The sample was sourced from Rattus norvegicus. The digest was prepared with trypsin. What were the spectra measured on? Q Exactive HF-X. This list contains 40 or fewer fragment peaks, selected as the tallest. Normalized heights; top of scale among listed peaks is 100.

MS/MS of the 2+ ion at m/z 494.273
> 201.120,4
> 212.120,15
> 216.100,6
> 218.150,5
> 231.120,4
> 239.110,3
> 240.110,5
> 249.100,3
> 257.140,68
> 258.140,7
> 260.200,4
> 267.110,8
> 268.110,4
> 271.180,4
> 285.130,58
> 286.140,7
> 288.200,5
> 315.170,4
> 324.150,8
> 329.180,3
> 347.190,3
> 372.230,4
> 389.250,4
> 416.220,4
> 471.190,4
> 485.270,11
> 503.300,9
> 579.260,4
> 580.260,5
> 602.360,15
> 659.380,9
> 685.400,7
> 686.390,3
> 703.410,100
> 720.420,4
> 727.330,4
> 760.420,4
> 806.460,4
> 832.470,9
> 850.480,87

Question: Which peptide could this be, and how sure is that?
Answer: HFTVNTLR
Reliability: secure, 99%

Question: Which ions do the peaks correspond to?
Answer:
  257.140 a2
  271.180 y2-NH3
  285.130 b2
  288.200 y2
  329.180 internal NTL
  372.230 y3-NH3
  389.250 y3
  485.270 parent-H2O^2
  503.300 y4
  602.360 y5
  685.400 y6-H2O
  686.390 y6-NH3
  703.410 y6
  832.470 y7-H2O
  850.480 y7

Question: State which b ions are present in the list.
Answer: b2.